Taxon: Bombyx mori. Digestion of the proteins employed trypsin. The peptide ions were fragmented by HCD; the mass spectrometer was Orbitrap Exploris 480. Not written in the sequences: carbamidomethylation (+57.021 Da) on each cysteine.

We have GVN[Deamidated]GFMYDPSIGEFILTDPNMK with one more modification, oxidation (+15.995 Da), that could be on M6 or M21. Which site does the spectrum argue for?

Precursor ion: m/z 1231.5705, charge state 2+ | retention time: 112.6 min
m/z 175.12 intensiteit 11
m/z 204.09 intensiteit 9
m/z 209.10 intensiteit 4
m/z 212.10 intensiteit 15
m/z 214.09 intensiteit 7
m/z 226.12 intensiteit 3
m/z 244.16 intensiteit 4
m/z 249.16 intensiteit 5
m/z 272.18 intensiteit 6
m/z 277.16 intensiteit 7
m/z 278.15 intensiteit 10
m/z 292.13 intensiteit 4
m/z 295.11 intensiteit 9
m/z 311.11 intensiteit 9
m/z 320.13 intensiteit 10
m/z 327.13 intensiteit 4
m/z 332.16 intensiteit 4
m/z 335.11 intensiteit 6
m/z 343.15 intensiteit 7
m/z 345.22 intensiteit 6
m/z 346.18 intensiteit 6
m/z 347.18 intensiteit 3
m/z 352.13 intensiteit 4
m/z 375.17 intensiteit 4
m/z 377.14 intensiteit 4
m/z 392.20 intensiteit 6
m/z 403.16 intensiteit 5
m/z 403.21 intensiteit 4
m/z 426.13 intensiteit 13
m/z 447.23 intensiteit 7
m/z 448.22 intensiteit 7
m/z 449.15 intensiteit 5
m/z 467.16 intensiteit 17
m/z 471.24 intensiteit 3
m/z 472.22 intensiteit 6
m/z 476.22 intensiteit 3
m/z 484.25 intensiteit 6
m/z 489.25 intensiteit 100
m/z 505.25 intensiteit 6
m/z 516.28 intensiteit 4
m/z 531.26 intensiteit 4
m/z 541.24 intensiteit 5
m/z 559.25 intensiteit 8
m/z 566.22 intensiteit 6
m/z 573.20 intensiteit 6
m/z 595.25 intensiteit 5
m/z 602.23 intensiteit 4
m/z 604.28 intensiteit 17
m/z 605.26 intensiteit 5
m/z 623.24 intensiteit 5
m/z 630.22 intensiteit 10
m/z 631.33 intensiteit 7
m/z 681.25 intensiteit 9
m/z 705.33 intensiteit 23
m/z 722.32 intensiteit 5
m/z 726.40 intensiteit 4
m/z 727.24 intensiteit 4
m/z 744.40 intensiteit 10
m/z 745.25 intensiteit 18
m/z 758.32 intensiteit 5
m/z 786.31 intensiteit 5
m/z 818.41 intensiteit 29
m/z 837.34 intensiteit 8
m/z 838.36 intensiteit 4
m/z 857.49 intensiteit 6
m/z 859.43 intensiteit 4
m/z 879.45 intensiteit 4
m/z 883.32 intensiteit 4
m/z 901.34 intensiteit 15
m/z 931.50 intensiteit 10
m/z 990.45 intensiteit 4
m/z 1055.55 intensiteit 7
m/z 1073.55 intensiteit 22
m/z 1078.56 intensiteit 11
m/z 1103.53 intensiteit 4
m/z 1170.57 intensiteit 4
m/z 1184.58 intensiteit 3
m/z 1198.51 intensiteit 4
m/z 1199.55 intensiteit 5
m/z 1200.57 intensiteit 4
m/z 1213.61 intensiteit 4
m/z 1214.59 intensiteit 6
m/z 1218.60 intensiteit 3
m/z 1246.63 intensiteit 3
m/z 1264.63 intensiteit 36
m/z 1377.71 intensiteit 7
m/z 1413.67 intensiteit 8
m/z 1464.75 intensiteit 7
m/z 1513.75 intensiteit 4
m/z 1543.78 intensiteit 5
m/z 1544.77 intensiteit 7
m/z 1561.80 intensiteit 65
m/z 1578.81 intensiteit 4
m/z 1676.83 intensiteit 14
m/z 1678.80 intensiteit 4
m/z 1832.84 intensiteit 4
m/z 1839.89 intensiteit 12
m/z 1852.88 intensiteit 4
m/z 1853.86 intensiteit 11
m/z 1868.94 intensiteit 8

What is seen for y4 at 489.25, y11 at 1264.63 and y14 at 1561.80 fits M6 and does not fit M21. Answer: M6 (GVN[Deamidated]GFM[Oxidation]YDPSIGEFILTDPNMK).

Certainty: good
Marked peaks: y2 = 278.15; y3 = 392.20; y4 = 489.25; y5 = 604.28; y6 = 705.33; y7 = 818.41; y8 = 931.50; y9 = 1078.56; y11 = 1264.63; y12 = 1377.71; y13 = 1464.75; y14 = 1561.80; y15 = 1676.83; y16 = 1839.89; b5 = 476.22; b7 = 786.31; b8 = 901.34; b11 = 1198.51; y3-NH3 = 375.17; y4-H2O = 471.24; y14-H2O = 1543.78; y14-NH3 = 1544.77; b6-CH4SO = 559.25; b8-CH4SO = 837.34; a5 = 448.22; a7 = 758.32; int. PN = 212.10; int. FM[Oxidation] = 295.11; int. M[Oxidation]Y = 311.11; int. N[Deamidated]GF = 320.13; int. DPN = 327.13; int. PNM = 343.15; int. M[Oxidation]YD = 426.13; int. N[Deamidated]GFM[Oxidation] = 467.16; int. PSIGE = 484.25